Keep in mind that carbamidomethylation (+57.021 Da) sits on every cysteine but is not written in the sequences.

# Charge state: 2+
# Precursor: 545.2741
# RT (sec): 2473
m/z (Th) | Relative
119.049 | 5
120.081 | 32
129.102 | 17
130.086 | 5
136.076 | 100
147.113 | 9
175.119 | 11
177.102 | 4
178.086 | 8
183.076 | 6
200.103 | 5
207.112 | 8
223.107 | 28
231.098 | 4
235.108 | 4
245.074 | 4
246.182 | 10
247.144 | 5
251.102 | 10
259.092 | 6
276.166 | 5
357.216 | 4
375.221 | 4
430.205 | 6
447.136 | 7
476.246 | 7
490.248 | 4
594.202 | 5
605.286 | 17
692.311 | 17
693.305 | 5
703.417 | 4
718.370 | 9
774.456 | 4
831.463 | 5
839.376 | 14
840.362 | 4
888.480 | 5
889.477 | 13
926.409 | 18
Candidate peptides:
  EELLEAETR - 0.90
Mods: none
Precursor error: -1.2 ppm
Matched intensity: 15%
Backbone bonds with an ion: 6 of 8
Species: Cupriavidus metallidurans
Observed mass: 1088.534 Da
Interpreted peaks: 175.12 [y1], 276.17 [y2], 476.25 [y4], 605.29 [y5], 718.37 [y6], 831.46 [y7], 259.09 [b2], 231.10 [a2]
Probable co-eluting peptide: YSFSDDEVK [z=2] - 147.11 [y1], 246.18 [y2], 251.10 [b2], 375.22 [y3], 490.25 [y4], 692.31 [y6], 839.38 [y7], 926.41 [y8]

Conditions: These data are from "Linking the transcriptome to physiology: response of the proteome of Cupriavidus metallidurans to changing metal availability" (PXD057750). The biological source of the sample is Cupriavidus metallidurans CH34. Digestion was done with trypsin. Fragmentation by HCD; spectra measured on Orbitrap Exploris 480.